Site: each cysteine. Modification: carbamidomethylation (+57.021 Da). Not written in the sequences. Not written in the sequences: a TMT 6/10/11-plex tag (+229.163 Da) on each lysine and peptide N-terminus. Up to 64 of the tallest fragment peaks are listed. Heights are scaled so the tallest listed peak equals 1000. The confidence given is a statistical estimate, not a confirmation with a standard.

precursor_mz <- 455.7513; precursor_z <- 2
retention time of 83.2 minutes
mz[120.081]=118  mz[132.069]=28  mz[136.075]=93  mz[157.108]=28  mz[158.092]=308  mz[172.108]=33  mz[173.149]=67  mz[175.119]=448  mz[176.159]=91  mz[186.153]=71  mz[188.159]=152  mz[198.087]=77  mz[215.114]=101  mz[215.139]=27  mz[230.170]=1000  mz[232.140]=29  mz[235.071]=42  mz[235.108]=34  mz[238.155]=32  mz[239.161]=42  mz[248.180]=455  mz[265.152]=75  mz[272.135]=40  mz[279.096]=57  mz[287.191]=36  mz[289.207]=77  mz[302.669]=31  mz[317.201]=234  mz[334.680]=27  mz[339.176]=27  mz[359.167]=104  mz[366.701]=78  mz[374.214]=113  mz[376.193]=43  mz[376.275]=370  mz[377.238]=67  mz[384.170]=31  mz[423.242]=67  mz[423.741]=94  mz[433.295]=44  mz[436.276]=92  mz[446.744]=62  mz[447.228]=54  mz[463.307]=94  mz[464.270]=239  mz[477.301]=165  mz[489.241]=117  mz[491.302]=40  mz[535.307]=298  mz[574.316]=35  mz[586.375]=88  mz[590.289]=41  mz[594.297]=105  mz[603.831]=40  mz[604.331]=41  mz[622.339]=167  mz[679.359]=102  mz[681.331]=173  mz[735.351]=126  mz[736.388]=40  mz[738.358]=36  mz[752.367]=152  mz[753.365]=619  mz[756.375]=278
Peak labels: 175.119: y1, 232.140: y2, 376.193: y4, 447.228: y5, 594.297: y6, 317.201: b1, 464.270: b2, 535.307: b3, 622.339: b4, 679.359: b5, 736.388: b6, 157.108: y1-18, 158.092: y1-17, 215.114: y2-17, 272.135: y3-17, 359.167: y4-17, 604.331: b4-18, 289.207: a1, 436.276: a2, 446.744: parent-18^2+, 120.081: immonium F, 230.170: whole tag
Sequence: SFASGGR, 99%
Chemical formula: C36[13C]4H64N11[15N]O12
Calculated mass: 909.4871 Da
Precursor mass error: +1.0 ppm
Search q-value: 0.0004
Species: Homo sapiens
Neutral mass: 909.488 Da
Order not shown by the fragments: none

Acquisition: The specimen is from Homo sapiens. Recorded for this sample: material: lung tissue; clinical group: never-smoker lung adenocarcinoma without EGFR or ALK alteration; extract: tryptic peptides, high-pH reversed-phase fraction, global proteome; fraction: 20. The digesting enzyme was trypsin. Mass spectrometer Q Exactive, fragmentation HCD.